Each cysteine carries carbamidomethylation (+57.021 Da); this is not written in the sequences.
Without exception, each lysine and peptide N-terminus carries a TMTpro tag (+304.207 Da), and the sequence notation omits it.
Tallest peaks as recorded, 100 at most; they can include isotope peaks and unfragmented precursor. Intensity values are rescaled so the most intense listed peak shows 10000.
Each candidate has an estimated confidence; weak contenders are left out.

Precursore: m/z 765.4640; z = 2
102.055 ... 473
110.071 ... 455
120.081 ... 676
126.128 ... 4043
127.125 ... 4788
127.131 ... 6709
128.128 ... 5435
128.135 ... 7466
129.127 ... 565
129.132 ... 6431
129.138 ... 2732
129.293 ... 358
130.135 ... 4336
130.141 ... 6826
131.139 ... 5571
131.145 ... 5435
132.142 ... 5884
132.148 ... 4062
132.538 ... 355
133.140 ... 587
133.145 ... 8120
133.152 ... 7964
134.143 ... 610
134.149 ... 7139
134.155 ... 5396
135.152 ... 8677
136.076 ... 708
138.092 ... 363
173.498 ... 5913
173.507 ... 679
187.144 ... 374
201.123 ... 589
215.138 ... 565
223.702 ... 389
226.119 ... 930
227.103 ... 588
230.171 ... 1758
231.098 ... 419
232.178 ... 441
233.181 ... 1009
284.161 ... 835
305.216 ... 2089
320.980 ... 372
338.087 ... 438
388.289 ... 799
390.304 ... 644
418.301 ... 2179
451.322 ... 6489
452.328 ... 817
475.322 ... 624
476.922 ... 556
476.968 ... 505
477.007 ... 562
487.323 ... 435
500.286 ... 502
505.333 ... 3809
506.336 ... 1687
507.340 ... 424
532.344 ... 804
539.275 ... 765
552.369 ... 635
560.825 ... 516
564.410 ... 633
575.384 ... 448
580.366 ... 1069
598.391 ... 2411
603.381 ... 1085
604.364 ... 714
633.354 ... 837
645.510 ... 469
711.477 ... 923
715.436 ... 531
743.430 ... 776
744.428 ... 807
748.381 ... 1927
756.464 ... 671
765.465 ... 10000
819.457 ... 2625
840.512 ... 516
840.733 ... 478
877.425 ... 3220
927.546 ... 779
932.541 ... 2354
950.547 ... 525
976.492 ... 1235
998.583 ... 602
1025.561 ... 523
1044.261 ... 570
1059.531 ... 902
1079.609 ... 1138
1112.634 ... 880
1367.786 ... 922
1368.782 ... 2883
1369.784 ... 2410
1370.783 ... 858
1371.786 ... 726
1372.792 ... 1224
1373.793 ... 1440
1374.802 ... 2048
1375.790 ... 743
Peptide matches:
* LANSEFLK (85%)
* LNASEFLK (10%)
These differ by one swap of neighbours.
Modified residues: only the fixed ones
Chemical formula: C58[13C]14H118N12[15N]4O19
Calculated monoisotopic mass: 1528.9110 Da
Intensity explained: 69%
Species: Mus musculus
Precursor neutral mass: 1528.913 Da
Stretches of unproven order: A2-N3
Explained peaks (best match): 451.322 [y_1] | 564.410 [y_2] | 711.477 [y_3] | 840.512 [y_4] | 927.546 [y_5] | 1112.634 [y_7] | 418.301 [b_1] | 603.381 [b_3] | 819.457 [b_5] | 1079.609 [b_7] | 390.304 [a_1] | 575.384 [a_3] | 756.464 [prec-H2O^2+] | 765.465 [prec^2+] | 102.055 [E immonium] | 120.081 [F immonium] | 305.216 [tag ion] | 126.128 [tag reporter] | 127.125 [tag reporter] | 127.131 [tag reporter] | 128.128 [tag reporter] | 128.135 [tag reporter] | 129.127 [tag reporter] | 129.132 [tag reporter] | 129.138 [tag reporter] | 130.135 [tag reporter] | 130.141 [tag reporter] | 131.139 [tag reporter] | 131.145 [tag reporter] | 132.142 [tag reporter] | 132.148 [tag reporter] | 133.140 [tag reporter] | 133.145 [tag reporter] | 133.152 [tag reporter] | 134.143 [tag reporter] | 134.149 [tag reporter] | 134.155 [tag reporter] | 135.152 [tag reporter] | 452.328 [y_1 M+1]

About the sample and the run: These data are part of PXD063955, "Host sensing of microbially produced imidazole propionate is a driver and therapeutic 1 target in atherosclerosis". The sample was sourced from Mus musculus. The sample was digested using trypsin. Spectra were recorded on Orbitrap Fusion using HCD fragmentation.